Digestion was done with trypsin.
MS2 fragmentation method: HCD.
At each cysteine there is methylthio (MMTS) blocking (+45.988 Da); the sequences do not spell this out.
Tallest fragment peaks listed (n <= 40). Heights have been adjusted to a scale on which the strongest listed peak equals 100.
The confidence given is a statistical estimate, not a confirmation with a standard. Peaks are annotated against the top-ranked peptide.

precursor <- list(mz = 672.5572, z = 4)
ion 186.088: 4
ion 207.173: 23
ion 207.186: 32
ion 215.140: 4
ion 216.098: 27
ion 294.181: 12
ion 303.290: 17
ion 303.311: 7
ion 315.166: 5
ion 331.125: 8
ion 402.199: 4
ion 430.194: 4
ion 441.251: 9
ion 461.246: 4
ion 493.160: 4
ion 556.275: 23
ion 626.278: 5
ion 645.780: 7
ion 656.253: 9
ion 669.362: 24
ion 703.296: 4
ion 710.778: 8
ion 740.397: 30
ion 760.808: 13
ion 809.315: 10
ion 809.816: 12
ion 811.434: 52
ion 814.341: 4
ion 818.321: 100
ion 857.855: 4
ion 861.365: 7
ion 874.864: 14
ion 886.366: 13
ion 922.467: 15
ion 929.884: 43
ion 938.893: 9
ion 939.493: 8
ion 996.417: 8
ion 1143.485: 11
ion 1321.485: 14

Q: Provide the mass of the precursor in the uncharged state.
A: The calculation (m/z − 1.00728) × 4 returns 2686.200 Da.

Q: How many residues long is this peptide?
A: Number of residues: 22.

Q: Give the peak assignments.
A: [(294.181, "y2+"), (441.251, "y3+"), (556.275, "y4+"), (669.362, "y5+"), (740.397, "y6+"), (811.434, "y7+"), (939.493, "y8+"), (216.098, "b2+"), (315.166, "b3+"), (996.417, "b8+"), (1143.485, "b9+"), (645.780, "b10++"), (703.296, "b11++"), (760.808, "b12++"), (818.321, "b13++"), (874.864, "b14++"), (938.893, "b15++"), (922.467, "y8-NH3+"), (461.246, "y8-H2O++"), (809.315, "b13-H2O++"), (929.884, "b15-H2O++"), (493.160, "FDDD internal"), (809.816, "b13-H2O++ isotope")]

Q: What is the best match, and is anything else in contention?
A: {"TNVYDHEHFFDDDLQAAIDFFK": "99%"}

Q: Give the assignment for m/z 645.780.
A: m/z 645.780 is assigned as b10++, that is, the first 10 residues (TNVYDHEHFF), charge 2+.

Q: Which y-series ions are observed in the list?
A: y2, y3, y4, y5, y6, y7 and y8.